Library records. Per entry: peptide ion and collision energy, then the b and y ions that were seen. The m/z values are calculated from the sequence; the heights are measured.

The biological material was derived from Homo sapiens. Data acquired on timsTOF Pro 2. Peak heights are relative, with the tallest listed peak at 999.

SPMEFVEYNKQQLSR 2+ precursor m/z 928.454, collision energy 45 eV
-----
MZ 262.151 INT 637 = y2
MZ 445.175 INT 584 = b4
MZ 503.294 INT 451 = y4
MZ 592.244 INT 533 = b5
MZ 631.352 INT 370 = y5
MZ 691.312 INT 252 = b6
MZ 820.355 INT 570 = b7
MZ 873.490 INT 370 = y7
MZ 983.418 INT 999 = b8
MZ 1036.553 INT 370 = y8
MZ 1165.596 INT 400 = y9
MZ 1264.664 INT 348 = y10
MZ 1411.733 INT 229 = y11
-----

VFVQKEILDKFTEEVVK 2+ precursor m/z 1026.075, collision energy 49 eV
-----
MZ 346.213 INT 999 = b3
MZ 474.271 INT 231 = b4
MZ 474.292 INT 515 = y4
MZ 602.366 INT 431 = b5
MZ 603.335 INT 473 = y5
MZ 704.383 INT 358 = y6
MZ 731.409 INT 568 = b6
MZ 844.493 INT 768 = b7
MZ 851.451 INT 116 = y7
MZ 957.577 INT 210 = b8
MZ 979.546 INT 463 = y8
MZ 1072.604 INT 410 = b9
MZ 1094.573 INT 673 = y9
MZ 1207.657 INT 515 = y10
MZ 1320.741 INT 694 = y11
MZ 1449.784 INT 494 = y12
MZ 1577.879 INT 620 = y13
-----

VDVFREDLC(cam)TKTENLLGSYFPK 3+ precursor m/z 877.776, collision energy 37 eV
-----
MZ 314.171 INT 859 = b3
MZ 321.168 INT 97 = y5^2+
MZ 391.234 INT 537 = y3
MZ 698.351 INT 730 = y6
MZ 732.861 INT 978 = b12^2+
MZ 749.401 INT 999 = y13^2+
MZ 811.435 INT 516 = y7
MZ 861.410 INT 763 = b7
MZ 885.958 INT 591 = y15^2+
MZ 924.519 INT 644 = y8
MZ 1167.604 INT 473 = y10
MZ 1194.581 INT 774 = b20^2+
MZ 1235.573 INT 698 = b10
MZ 1268.652 INT 591 = y11
-----

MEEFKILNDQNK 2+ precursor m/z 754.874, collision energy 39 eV
-----
MZ 390.133 INT 524 = b3
MZ 504.241 INT 999 = y4
MZ 618.284 INT 804 = y5
MZ 731.368 INT 695 = y6
MZ 844.452 INT 122 = y7
MZ 891.464 INT 536 = b7
-----